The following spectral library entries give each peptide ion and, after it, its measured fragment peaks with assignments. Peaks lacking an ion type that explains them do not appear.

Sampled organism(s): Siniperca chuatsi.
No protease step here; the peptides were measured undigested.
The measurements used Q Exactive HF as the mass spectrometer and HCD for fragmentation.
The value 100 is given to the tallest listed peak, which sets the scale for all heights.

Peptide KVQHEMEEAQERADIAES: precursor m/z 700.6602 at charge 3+
```
101.071 = 5% [imm. Q]
102.055 = 51% [imm. E]
106.050 = 53% [y(1)]
110.072 = 12% [imm. H]
173.092 = 15% [int(EA-CO)]
201.087 = 33% [int(EA)]
217.082 = 83% [y(2)-H2O]
228.170 = 5% [b(2)]
235.093 = 12% [y(2)]
267.108 = 6% [int(HE)]
288.119 = 8% [y(3)-H2O]
356.229 = 6% [b(3)]
441.711 = 7% [b(7)(2+)]
493.290 = 7% [b(4)]
506.230 = 10% [b(8)(2+)]
541.746 = 6% [b(9)(2+)]
622.331 = 8% [b(5)]
753.366 = 5% [b(6)]
832.875 = 10% [b(14)-NH3(2+)]
841.384 = 100% [b(14)(2+)]
889.418 = 7% [b(15)-NH3(2+)]
897.926 = 57% [b(15)(2+)]
924.934 = 9% [b(16)-NH3(2+)]
933.445 = 77% [b(16)(2+)]
997.969 = 22% [b(17)(2+)]
```
Assignment confidence: very strong, 99%

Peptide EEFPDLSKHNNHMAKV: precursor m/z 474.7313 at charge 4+
```
102.055 = 10% [a(1)]
104.053 = 4% [imm. M]
110.072 = 7% [imm. H]
118.086 = 6% [y(1)]
120.081 = 100% [imm. F]
173.128 = 3% [int(LS-CO)]
183.113 = 4% [int(LS-H2O)]
185.092 = 6% [int(PD-CO)]
200.139 = 6% [int(AK)]
201.123 = 9% [int(LS)]
213.087 = 24% [int(PD)]
216.134 = 4% [int(SK)]
231.094 = 7% [a(2)]
241.082 = 10% [b(2)-H2O]
246.182 = 7% [y(2)]
259.092 = 4% [b(2)]
298.139 = 7% [int(DLS-H2O)]
316.151 = 3% [int(DLS)]
317.220 = 5% [y(3)]
326.172 = 3% [int(PDL)]
373.444 = 5% [y(13)(4+)]
373.695 = 3% [y(13)(4+) 13C]
448.261 = 4% [y(4)]
465.237 = 4% [y(12)(3+)]
497.590 = 22% [y(13)(3+)]
574.774 = 4% [y(10)-NH3(2+)]
583.296 = 7% [y(10)(2+)]
639.838 = 8% [y(11)(2+)]
688.829 = 3% [y(12)-NH3(2+)]
697.351 = 13% [y(12)(2+)]
745.878 = 4% [y(13)(2+)]
746.382 = 4% [y(13)(2+) 13C]
950.461 = 3% [y(8)]
```
Assignment confidence: very strong, 99%

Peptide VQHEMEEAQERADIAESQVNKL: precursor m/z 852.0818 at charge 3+
```
101.071 = 20% [imm. Q]
102.055 = 35% [imm. E]
110.072 = 98% [imm. H]
211.108 = 44% [b(2)-NH3]
228.134 = 69% [b(2)]
260.197 = 66% [y(2)]
357.216 = 16% [y(3)-NH3]
365.194 = 68% [b(3)]
374.240 = 49% [y(3)]
494.235 = 37% [b(4)]
776.370 = 100% [y(20)(3+)]
833.885 = 20% [b(14)(2+)]
834.385 = 24% [b(14)(2+) 13C]
846.412 = 25% [precursor-NH3(3+)]
869.392 = 22% [b(15)(2+)]
933.924 = 22% [b(16)(2+)]
934.422 = 29% [b(16)(2+) 13C]
965.471 = 18% [y(17)(2+)]
977.439 = 30% [b(17)(2+)]
1031.002 = 36% [y(18)(2+)]
1032.461 = 23% [b(18)-H2O(2+)]
1041.463 = 21% [b(18)(2+)]
1087.008 = 16% [y(19)-NH3(2+)]
1095.530 = 36% [y(19)(2+)]
1155.544 = 17% [y(20)-NH3(2+)]
1164.060 = 48% [y(20)(2+)]
```
Assignment confidence: very strong, 99%